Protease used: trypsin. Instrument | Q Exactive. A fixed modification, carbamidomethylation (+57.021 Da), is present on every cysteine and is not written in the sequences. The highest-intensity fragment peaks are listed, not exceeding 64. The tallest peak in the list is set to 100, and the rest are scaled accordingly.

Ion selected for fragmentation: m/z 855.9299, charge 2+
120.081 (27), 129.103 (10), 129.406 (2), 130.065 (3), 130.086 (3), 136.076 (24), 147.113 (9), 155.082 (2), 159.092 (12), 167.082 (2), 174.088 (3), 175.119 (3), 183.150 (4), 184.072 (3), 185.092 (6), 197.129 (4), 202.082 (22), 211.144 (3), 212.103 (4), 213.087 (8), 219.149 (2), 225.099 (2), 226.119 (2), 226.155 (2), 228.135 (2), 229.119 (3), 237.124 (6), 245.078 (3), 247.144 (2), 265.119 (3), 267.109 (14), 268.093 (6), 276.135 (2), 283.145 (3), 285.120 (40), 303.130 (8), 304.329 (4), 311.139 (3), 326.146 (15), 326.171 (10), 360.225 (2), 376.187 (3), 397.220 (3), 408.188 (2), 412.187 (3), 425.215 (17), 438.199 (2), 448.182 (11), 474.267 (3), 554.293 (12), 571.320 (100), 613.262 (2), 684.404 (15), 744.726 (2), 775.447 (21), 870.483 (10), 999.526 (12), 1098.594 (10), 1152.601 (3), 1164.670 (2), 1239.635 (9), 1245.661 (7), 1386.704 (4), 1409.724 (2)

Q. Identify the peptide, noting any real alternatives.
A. NSTYFVEWIPNNVK (near certain)

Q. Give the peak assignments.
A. 571.320 = y5, 285.120 = b3-H2O, 120.081 = Imm-F, 136.076 = Imm-Y, 202.082 = b2, 425.215 = int(PNNV), 684.404 = y6, 326.146 = int(PNN), 999.526 = y8, 159.092 = Imm-W, 554.293 = y5-NH3, 448.182 = b4-H2O, 870.483 = y7, 129.103 = y1-H2O, 1098.594 = y9, 147.113 = y1, 303.130 = b3, 1245.661 = y10, 237.124 = int(TY-CO), 212.103 = int(PN), 183.150 = int(IP-CO), 283.145 = int(YF-CO), 174.088 = a2, 311.139 = int(YF), 211.144 = int(IP), 184.072 = b2-H2O, 474.267 = y4, 412.187 = int(TYF), 130.086 = y1-NH3, 265.119 = int(TY), 376.187 = int(FVE), 229.119 = int(VE), 613.262 = b5, 360.225 = y3, 219.149 = int(FV-CO), 247.144 = int(FV)

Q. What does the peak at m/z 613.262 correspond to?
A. The peak at m/z 613.262 is b5: the first 5 residues (NSTYF), charge 1+.

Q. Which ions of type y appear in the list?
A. y1, y3, y4, y5, y6, y7, y8, y9 and y10.

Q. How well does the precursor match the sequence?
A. Computed m/z 855.9279, giving +2.3 ppm error.

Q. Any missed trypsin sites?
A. None.